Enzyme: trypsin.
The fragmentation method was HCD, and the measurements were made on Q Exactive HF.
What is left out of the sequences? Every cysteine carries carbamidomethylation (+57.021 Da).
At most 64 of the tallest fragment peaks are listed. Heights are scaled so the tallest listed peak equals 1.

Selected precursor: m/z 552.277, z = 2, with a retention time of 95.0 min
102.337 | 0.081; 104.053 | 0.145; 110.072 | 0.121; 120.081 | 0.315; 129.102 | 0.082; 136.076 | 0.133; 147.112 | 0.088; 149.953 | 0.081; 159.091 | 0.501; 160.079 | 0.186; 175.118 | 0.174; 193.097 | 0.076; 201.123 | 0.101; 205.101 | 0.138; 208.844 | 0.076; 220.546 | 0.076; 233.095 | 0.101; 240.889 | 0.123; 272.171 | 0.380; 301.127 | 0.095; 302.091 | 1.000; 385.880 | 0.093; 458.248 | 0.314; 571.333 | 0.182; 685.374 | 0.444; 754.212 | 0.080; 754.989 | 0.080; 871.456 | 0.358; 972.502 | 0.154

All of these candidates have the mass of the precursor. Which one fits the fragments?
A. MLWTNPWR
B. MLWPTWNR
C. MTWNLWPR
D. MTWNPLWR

MTWNLWPR, listed as C.

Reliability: confident
Ion assignments:
ion	m/z
y(1)	175.118
y(2)	272.171
y(3)	458.248
y(4)	571.333
y(5)	685.374
y(6)	871.456
y(7)	972.502
b(2)	233.095
a(2)	205.101
internal WN	301.127
imm(M)	104.053
imm(W)	159.091